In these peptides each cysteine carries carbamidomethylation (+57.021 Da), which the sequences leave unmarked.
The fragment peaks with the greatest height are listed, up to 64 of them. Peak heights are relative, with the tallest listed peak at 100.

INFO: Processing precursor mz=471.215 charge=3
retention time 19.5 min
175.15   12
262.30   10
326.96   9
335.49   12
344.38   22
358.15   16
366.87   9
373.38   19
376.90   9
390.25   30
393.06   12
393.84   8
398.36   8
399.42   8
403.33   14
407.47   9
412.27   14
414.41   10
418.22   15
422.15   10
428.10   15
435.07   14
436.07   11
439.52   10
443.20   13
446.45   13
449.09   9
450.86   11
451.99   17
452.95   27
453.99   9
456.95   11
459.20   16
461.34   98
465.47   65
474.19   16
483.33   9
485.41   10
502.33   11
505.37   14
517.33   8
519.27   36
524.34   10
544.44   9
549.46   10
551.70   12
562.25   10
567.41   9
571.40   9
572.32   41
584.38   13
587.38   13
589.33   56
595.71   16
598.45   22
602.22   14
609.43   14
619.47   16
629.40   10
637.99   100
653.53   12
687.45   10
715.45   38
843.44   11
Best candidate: HGDRNNEDALDR
Confidence: 99%
PTMs: none | Chemical formula: C54H86N22O23 | Theoretical neutral mass: 1410.6236 Da | Bond coverage: 6 of 11 | Observed mass: 1410.623 Da
Fragment matches: 175.15 is y(1); 403.33 is y(3); 412.27 is b(7)^2; 465.47 is prec-H2O^3; 474.19 is y(4) or y(8)^2; 505.37 is b(9)^2; 551.70 is y(9)^2; 562.25 is b(5)-H2O or b(10)^2; 572.32 is y(5)-NH3; 589.33 is y(5); 609.43 is y(10)^2; 619.47 is b(11)^2; 637.99 is y(11)^2

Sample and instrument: Cleavage enzyme: trypsin. Acquisition was done on Orbitrap Fusion Lumos. Fragment m/z values are accurate only to about 0.5.